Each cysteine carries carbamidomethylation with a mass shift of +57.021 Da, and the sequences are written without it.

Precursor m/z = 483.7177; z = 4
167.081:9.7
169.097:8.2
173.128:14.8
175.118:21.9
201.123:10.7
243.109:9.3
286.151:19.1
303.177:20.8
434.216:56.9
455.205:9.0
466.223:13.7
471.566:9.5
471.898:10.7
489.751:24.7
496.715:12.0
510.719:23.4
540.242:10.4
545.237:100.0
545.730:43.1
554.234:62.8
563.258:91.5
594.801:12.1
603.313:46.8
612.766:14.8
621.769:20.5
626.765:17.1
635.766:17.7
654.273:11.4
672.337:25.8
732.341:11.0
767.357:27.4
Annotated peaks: y(1) 175.118, y(2) 303.177, y(3) 434.216, y(4) 563.258, b(6) 732.341, b(8)(2+) 510.719, b(9)(2+) 554.234, b(10)(2+) 635.766, y(2)-NH3 286.151, b(10)-H2O(2+) 626.765
Best hit: TNIHEHCQSYVEMQR
Chance of being right: 99%
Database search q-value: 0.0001
Taxon: Mus musculus
Neutral mass: 1930.842 Da
Residues the ladder does not order: T1-H6, C7-Q8

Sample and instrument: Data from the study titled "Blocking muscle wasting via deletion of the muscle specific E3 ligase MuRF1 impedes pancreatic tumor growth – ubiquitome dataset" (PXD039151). The sample was taken from Mus musculus. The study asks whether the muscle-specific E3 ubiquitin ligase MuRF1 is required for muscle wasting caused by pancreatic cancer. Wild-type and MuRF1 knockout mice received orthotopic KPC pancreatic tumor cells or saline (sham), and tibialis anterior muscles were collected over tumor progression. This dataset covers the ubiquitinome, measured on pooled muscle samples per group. Tibialis anterior muscles pooled per group (3-6 mice), proteins extracted and trypsin digested, diGly (K-ε-GG) peptides enriched with the PTMScan Ubiquitin Remnant Motif kit, LC-MS/MS on Orbitrap Fusion Lumos. Experimental condition: material: tibialis anterior muscle (pooled); extract: diGly (K-ε-GG) ubiquitin remnant peptide enrichment. Enzyme: trypsin. Fragmentation: HCD; instrument: Orbitrap Fusion Lumos.